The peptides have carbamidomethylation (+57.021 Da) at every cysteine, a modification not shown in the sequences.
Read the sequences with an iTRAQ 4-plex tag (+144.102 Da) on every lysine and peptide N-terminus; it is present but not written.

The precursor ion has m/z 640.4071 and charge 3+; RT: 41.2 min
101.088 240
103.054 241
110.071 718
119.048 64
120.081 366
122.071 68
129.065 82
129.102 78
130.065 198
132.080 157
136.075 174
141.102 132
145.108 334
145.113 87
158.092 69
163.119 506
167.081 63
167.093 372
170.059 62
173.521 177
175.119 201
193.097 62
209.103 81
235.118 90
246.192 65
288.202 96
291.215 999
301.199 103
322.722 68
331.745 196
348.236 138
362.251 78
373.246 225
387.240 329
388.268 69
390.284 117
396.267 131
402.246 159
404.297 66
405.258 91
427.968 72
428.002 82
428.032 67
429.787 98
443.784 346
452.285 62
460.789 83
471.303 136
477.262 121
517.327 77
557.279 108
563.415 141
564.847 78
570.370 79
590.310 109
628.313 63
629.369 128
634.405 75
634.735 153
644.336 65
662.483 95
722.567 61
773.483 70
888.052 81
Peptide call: VKQELLEEVKK (prob. 0.99)
Modified residues: only the fixed ones
Calculated mass: 1918.1950 Da
Precursor mass error: +2.3 ppm
Backbone bonds with an ion: 8 of 10
Protein match: Vasodilator-stimulated phosphoprotein (VASP, P50552)
Residues: 347-357
Protein's organism: Homo sapiens
Residues the ladder does not order: V1-Q3
Peak identities: 145.108: cleaved tag, 291.215: y1, 322.722: b3 2+, 331.745: y3 2+, 387.240: b4 2+, 396.267: y4 2+, 443.784: b5 2+, 460.789: y5 2+, 517.327: y6 2+, 563.415: y2, 564.847: b7 2+, 629.369: b8 2+, 634.405: precursor-H2O 3+, 634.735: precursor-NH3 3+, 662.483: y3, 773.483: b4

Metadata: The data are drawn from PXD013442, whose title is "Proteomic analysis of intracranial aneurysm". The material is from Homo sapiens. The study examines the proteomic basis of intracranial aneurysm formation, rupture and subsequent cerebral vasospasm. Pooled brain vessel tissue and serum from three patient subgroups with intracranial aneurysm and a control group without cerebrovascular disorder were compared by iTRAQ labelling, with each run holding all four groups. Recorded for this sample: material: brain vessel tissue; groups in itraq mix: control and three intracranial aneurysm subgroups (pooled). Protease used: trypsin. Precursors were fragmented using HCD; instrument: LTQ Orbitrap.